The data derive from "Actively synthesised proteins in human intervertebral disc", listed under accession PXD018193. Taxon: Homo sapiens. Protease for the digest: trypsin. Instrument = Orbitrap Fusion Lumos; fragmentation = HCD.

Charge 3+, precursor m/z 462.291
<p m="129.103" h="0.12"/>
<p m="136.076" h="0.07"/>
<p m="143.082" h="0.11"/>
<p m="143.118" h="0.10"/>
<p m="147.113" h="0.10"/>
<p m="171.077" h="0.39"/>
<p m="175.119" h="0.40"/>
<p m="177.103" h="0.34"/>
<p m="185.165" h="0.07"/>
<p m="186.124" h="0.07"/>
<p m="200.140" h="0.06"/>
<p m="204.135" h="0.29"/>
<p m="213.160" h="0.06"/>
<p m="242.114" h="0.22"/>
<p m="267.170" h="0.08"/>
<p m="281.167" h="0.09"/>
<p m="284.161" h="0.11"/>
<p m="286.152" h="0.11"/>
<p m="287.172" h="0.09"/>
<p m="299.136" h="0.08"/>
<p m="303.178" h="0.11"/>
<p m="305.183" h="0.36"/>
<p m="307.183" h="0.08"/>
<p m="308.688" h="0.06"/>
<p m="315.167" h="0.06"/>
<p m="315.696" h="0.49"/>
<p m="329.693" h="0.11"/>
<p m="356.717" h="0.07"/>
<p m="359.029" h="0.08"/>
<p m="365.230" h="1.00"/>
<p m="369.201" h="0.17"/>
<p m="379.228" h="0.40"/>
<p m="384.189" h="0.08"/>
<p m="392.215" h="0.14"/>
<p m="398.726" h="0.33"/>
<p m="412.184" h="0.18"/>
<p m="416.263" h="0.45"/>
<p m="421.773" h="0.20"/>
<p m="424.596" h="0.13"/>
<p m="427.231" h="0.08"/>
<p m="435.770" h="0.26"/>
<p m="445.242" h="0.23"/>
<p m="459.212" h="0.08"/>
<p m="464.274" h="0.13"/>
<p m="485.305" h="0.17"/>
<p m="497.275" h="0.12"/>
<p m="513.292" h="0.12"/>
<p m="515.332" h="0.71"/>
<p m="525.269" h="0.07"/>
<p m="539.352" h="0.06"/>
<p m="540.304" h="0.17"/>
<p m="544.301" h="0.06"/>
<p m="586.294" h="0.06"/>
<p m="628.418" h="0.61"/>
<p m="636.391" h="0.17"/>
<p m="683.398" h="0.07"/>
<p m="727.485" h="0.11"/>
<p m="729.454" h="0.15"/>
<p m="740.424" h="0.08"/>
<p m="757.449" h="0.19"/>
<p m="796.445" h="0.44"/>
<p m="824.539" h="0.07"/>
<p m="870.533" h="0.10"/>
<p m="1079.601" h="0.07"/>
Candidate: LH(cam)RPPVIVLQR, 0.80 / (cam)-LHRPPVIVLQR, 0.10
Positional isomers that this scan does not fully resolve.
Observed mass: 1383.851 Da
What each peak is (top candidate): 515.33 y4; 628.42 y5; 416.26 y3; 379.23 b6 2+; 175.12 y1; 435.77 b7 2+; 757.45 b6; 485.31 b8 2+; 636.39 y10 2+; 729.45 a6; 464.27 b3; 424.60 y10 3+; 303.18 y2; 286.15 y2-NH3; 329.69 b5 2+; 727.49 y6; 870.53 b7; 281.17 b4 2+; 740.42 b6-NH3; 824.54 y7; 539.35 y9 2+; 544.30 b4-NH3